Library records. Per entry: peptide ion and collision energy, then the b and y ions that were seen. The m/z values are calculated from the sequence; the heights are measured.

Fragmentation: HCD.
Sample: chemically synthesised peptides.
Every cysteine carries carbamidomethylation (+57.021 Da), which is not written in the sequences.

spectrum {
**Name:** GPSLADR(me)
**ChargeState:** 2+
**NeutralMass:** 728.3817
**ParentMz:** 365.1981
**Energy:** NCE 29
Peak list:
155.081=2800 <b2>
189.135=3301 <y1>
242.114=1300 <b3>
304.162=800 <y2>
336.687=1000 <y6(2+)>
375.199=5400 <y3>
488.283=3401 <y4>
575.315=10000 <y5>
}

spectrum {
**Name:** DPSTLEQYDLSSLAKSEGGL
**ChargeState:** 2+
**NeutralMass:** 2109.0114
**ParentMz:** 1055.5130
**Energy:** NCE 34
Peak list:
132.102=1045 <y1>
189.123=746 <y2>
213.087=4478 <b2>
246.145=1343 <y3>
300.119=3879 <b3>
375.187=597 <y4>
401.167=3730 <b4>
462.219=1493 <y5>
514.251=4478 <b5>
590.314=10000 <y6>
643.293=5820 <b6>
661.352=7910 <y7>
771.352=2686 <b7>
774.436=2239 <y8>
861.468=2686 <y9>
934.415=1493 <b8>
948.500=3135 <y10>
1049.442=895 <b9>
1061.584=1940 <y11>
1162.526=597 <b10>
1176.611=2090 <y12>
1339.674=2090 <y13>
1467.733=1194 <y14>
1596.775=1642 <y15>
1709.859=448 <y16>
}

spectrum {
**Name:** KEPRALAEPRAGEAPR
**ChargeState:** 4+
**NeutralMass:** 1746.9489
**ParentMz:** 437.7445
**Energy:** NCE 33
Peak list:
175.119=300 <y1>
272.172=100 <y2>
343.209=400 <y3>
427.236=10000 <y8(2+)>
448.253=300 <b8(2+)>
491.757=200 <y9(2+)>
497.611=8398 <y14(3+)>
527.275=600 <y10(2+)>
529.273=200 <y5>
540.625=2600 <y15(3+)>
583.817=200 <y11(2+)>
600.310=300 <y6>
610.349=300 <b11(2+)>
619.336=300 <y12(2+)>
}

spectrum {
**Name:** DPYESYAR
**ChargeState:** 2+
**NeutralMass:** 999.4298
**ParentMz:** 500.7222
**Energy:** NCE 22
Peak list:
175.119=500 <y1>
213.087=3401 <b2>
246.156=700 <y2>
376.150=3201 <b3>
394.682=4199 <y6(2+)>
409.219=1600 <y3>
443.209=7202 <y7(2+)>
496.251=10000 <y4>
505.193=3101 <b4>
592.225=500 <b5>
625.294=8501 <y5>
788.357=7300 <y6>
826.325=200 <b7>
885.410=100 <y7>
}